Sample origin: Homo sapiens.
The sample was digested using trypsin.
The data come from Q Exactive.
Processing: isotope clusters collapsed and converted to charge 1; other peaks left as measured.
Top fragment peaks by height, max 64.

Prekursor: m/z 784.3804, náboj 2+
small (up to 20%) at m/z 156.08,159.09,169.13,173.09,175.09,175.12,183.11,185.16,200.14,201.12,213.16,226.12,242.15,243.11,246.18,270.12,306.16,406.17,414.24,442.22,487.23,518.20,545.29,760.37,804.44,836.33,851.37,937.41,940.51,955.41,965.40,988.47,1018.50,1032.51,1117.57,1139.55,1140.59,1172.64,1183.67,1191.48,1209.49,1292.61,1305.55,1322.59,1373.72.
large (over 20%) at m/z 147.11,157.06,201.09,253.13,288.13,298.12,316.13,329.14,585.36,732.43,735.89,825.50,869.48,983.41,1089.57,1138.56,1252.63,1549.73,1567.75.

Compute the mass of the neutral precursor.
1566.746 Da, the result of (m/z minus 1.00728) times 2.

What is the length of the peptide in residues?
12 residues.

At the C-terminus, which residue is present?
The residue is lysine (K).

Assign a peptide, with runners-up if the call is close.
EWYGYHFPELVK
Match probability: 0.99
Other contenders: none found

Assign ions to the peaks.
147.11 y1+ | 246.18 y2+ | 585.36 y5+ | 732.43 y6+ | 869.48 y7+ | 1089.57 y9+ | 545.29 y9++ | 1252.63 y10+ | 316.13 b2+ | 836.33 b6+ | 983.41 b7+ | 1209.49 b9+ | 1322.59 b10+ | 298.12 b2-H2O+ | 518.20 b4-H2O+ | 965.40 b7-H2O+ | 1191.48 b9-H2O+ | 288.13 a2+ | 955.41 a7+ | 1567.75 precursor+ | 185.16 int(LV-CO) | 213.16 int(LV) | 159.09 W immonium

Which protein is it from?
Nucleolar protein 56 (NOP56, O00567), residues 191 to 202.

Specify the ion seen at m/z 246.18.
The peak at m/z 246.18 is assigned to y2+, which represents the last 2 residues (VK), charge 1+.

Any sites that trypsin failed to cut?
Zero.

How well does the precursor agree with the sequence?
theoretical_mz=784.3826; error=-2.8 ppm.